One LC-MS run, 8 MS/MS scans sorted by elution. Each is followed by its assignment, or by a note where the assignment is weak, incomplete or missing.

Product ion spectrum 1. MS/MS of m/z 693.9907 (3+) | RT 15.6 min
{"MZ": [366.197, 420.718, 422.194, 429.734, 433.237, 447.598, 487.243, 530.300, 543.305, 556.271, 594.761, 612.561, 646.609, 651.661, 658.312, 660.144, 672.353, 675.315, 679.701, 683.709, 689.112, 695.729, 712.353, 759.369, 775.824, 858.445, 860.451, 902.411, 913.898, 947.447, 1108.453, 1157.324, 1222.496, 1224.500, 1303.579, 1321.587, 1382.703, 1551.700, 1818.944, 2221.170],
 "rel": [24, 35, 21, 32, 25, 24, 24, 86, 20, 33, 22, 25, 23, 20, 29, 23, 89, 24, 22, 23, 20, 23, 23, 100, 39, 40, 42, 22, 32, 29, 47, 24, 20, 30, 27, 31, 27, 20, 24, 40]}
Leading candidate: C[Carbamidomethyl]REILSVDC[Carbamidomethyl]STNN[Deamidated]PSQAK
Confidence in the match: 55%
Other possibilities: C[Carbamidomethyl]REILSVDC[Carbamidomethyl]STN[Deamidated]NPSQAK 25%; C[Carbamidomethyl]REILSVDC[Carbamidomethyl]STNNPSQAK with an M+1 precursor 5%
From protein: Clusterin (CLU, P10909)
Taxon: Homo sapiens
Neutral mass: 2078.950 Da
Assigned peaks (best match):
433.237 y4
530.300 y5
947.447 y9
1222.496 y11
672.353 b5
759.369 b6
858.445 b7
429.734 b7++
487.243 b8++
1321.587 b11
775.824 b13++
422.194 y8-NH3++
420.718 b7-H2O++
1303.579 b11-H2O

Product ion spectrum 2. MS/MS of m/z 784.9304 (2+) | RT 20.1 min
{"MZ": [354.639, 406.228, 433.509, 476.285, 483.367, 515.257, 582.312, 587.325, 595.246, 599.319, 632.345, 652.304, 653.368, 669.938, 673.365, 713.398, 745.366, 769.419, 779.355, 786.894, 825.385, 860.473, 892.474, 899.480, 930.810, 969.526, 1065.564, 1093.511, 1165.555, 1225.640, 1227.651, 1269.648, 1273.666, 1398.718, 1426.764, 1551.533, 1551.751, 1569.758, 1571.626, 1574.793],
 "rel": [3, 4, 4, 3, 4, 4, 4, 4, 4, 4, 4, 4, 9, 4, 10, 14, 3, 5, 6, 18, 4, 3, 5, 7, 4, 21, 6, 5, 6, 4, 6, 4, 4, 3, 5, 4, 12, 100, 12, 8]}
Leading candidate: AATVGSLAGQPLQERA
Confidence in the match: 60%
Other possibilities: none
Neutral mass: 1567.846 Da
Assigned peaks:
713.398 y6
969.526 y9
1426.764 y14
599.319 y5-NH3
1065.564 y10-NH3
653.368 b8-H2O

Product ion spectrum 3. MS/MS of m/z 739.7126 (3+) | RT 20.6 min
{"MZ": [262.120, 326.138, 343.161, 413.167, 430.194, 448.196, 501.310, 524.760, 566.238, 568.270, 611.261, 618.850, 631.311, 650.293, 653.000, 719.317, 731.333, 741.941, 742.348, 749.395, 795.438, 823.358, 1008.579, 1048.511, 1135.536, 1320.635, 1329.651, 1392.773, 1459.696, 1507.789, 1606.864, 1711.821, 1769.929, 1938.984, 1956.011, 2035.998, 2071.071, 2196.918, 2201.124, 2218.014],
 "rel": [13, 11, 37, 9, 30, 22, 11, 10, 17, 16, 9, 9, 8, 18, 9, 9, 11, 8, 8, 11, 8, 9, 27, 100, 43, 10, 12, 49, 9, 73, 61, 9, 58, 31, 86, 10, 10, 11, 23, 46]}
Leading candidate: FNWYVDGVEVH[Carbamidomethyl]NAKTKPR
Confidence in the match: 20%
Other possibilities: FNWYVDGVEVHNAK[Carbamidomethyl]TKPR 15%
The fragments leave the site open.
Neutral mass: 2216.116 Da
Assigned peaks (best match):
501.310 y4
1008.579 y8
618.850 y10++
1392.773 y12
1507.789 y13
1606.864 y14
1769.929 y15
1956.011 y16
262.120 b2
448.196 b3
611.261 b4
795.438 y14-NH3++
1938.984 y16-NH3
430.194 b3-H2O

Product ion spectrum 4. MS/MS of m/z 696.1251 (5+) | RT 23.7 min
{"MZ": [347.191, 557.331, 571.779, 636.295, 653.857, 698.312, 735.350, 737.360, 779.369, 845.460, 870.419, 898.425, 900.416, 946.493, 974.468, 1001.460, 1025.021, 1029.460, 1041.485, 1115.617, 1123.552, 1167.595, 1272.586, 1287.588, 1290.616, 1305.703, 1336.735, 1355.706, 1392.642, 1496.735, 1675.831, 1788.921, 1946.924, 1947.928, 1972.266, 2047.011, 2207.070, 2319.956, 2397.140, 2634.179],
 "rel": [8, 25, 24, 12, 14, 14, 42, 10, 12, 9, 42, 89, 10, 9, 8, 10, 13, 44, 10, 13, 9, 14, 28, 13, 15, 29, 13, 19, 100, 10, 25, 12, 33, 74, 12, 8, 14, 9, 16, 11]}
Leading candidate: unassigned
Neutral mass: 3475.589 Da

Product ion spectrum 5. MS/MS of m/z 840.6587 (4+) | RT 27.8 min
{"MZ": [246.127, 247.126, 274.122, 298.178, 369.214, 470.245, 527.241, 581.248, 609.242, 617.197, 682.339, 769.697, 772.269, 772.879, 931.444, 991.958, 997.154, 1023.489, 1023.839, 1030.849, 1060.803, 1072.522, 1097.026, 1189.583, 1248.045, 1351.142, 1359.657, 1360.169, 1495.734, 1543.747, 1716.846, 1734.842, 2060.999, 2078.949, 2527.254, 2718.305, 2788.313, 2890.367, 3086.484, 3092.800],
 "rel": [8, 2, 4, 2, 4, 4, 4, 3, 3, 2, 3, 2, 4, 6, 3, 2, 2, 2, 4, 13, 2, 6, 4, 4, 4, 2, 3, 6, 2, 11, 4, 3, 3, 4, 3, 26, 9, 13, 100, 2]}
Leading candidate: C[Carbamidomethyl]LPVTAPENGKIVSSAMEPDREYHFGQ[Deamidated]AVR
Confidence in the match: 40%
Other possibilities: none
Neutral mass: 3358.606 Da
Assigned peaks:
1097.026 y19++
1189.583 y21++
2718.305 y24
1359.657 y24++
2890.367 y26
997.154 y27+++
274.122 b2
470.245 b4
3086.484 b28
1543.747 b28++
1351.142 y24-NH3++
246.127 a2
298.178 internal PVT
369.214 internal PVTA
1360.169 y24++ isotope

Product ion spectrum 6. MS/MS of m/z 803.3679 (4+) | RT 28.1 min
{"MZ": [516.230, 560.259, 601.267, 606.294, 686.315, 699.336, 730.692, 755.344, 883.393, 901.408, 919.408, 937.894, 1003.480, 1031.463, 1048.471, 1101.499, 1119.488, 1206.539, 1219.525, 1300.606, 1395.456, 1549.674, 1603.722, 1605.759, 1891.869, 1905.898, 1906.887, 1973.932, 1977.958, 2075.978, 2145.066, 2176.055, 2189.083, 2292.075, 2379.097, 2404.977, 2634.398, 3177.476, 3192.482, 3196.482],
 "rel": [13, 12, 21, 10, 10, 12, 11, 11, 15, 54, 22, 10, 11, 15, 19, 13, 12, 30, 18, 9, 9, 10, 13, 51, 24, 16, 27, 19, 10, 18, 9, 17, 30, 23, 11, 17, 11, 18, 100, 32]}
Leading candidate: LKC[Carbamidomethyl]DEWSVNSVGKIEC[Carbamidomethyl]VSAETT[Dehydrated]EDC[Carbamidomethyl]IAK
Confidence in the match: 10%
Other possibilities: LKC[Carbamidomethyl]DEWSVNSVGKIEC[Carbamidomethyl]VSAET[Dehydrated]TEDC[Carbamidomethyl]IAK 10%; LKC[Carbamidomethyl]DEWSVNSVGKIEC[Carbamidomethyl]VSAE[Dehydrated]TTEDC[Carbamidomethyl]IAK 5%; LKC[Carbamidomethyl]DEWSVNSVGKIEC[Carbamidomethyl]VSAETTE[Dehydrated]DC[Carbamidomethyl]IAK 5%
The fragments leave the site open.
Neutral mass: 3209.442 Da
Assigned peaks (best match):
606.294 y5
1048.471 y9
1119.488 y10
560.259 y10++
1206.539 y11
2379.097 y22
919.408 b7
1219.525 b10
1905.898 b16
2292.075 b20
901.408 y8-H2O
516.230 y9-NH3++
1101.499 y10-H2O
1973.932 y18-H2O
1031.463 y19-NH3++
601.267 b10-H2O++
1300.606 b11-H2O
2145.066 b19-H2O
1605.759 precursor++
1906.887 b16 isotope

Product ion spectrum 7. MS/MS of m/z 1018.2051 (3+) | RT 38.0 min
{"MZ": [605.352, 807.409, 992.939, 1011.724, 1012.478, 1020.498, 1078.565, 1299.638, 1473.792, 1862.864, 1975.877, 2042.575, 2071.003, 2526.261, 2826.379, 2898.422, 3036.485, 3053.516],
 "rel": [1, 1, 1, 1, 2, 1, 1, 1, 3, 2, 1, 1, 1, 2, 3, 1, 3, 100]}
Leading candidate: KILATPPQEDAPSVDIAN[Deamidated]IRMPSLPSYK
Confidence in the match: 30%
Other possibilities: KILATPPQ[Deamidated]EDAPSVDIANIRMPSLPSYK 5%
Neutral mass: 3051.593 Da
Assigned peaks (best match):
1078.565 y9
2526.261 y23
1473.792 y13-NH3

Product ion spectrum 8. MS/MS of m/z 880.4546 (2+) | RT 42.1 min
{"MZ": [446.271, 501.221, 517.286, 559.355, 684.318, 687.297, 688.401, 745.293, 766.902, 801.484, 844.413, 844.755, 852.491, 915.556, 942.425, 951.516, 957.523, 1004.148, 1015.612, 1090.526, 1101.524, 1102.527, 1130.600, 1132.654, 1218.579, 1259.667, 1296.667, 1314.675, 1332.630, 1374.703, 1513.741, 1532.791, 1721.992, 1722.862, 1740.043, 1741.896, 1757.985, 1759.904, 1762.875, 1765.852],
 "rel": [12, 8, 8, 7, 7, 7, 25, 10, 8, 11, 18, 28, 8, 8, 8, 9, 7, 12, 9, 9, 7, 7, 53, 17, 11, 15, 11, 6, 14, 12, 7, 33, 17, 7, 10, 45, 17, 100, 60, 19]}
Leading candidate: [Carbamidomethyl]-GLGTDEDTLIEILASR
Confidence in the match: 70%
Other possibilities: none
Neutral mass: 1758.895 Da
Assigned peaks:
446.271 y4
559.355 y5
688.401 y6
801.484 y7
1015.612 y9
1259.667 y11
1374.703 y12
1532.791 y14
766.902 y14++
501.221 b5
745.293 b7
1759.904 precursor

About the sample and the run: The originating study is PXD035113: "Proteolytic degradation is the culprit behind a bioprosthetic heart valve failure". Biological source: Homo sapiens. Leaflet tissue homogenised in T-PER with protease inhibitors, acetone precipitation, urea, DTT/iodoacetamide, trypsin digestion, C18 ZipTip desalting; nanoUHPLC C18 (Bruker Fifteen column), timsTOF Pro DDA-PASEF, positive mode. Digestion protease: trypsin.